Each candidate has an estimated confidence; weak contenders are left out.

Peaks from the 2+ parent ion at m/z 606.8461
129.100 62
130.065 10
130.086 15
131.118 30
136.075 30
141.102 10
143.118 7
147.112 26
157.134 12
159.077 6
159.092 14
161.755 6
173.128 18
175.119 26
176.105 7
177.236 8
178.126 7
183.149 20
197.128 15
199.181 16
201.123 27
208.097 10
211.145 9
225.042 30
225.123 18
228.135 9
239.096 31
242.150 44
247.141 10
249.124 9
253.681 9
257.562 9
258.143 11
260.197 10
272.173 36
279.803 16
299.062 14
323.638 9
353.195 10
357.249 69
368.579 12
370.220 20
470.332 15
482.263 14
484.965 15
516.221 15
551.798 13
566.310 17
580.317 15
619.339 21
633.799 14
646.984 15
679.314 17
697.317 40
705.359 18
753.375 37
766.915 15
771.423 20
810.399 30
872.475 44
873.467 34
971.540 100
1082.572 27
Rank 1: LQVTADDIPLK [99%]
Modifications: none
Molecular formula: C54H93N13O18
Bond coverage: 7 of 10
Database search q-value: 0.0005
Organism: Candida albicans
Neutral mass: 1211.678 Da
Ion assignments:
129.100 62 ?
130.065 10 ?
130.086 15 y1-NH3+
131.118 30 ?
136.075 30 ?
141.102 10 ?
143.118 7 ?
147.112 26 y1+
157.134 12 ?
159.077 6 ?
159.092 14 ?
161.755 6 ?
173.128 18 ?
175.119 26 ?
176.105 7 ?
177.236 8 ?
178.126 7 ?
183.149 20 ?
197.128 15 ?
199.181 16 ?
201.123 27 ?
208.097 10 ?
211.145 9 ?
225.042 30 ?
225.123 18 b2-NH3+
228.135 9 ?
239.096 31 ?
242.150 44 b2+
247.141 10 ?
249.124 9 ?
253.681 9 ?
257.562 9 ?
258.143 11 ?
260.197 10 y2+
272.173 36 ?
279.803 16 ?
299.062 14 ?
323.638 9 ?
353.195 10 ?
357.249 69 y3+
368.579 12 ?
370.220 20 ?
470.332 15 y4+
482.263 14 ?
484.965 15 ?
516.221 15 ?
551.798 13 ?
566.310 17 ?
580.317 15 ?
619.339 21 ?
633.799 14 ?
646.984 15 ?
679.314 17 ?
697.317 40 ?
705.359 18 ?
753.375 37 ?
766.915 15 ?
771.423 20 y7+
810.399 30 ?
872.475 44 y8+
873.467 34 ?
971.540 100 y9+
1082.572 27 y10-NH3+

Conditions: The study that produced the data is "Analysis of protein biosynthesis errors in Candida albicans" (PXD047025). This one is from Candida albicans. Sample conditions: strain: T0; genotype: wild type; material: cells; medium: YPD; time: exponential phase (OD 1.0-1.5). The enzyme used for digestion was trypsin. These spectra were measured on Q Exactive.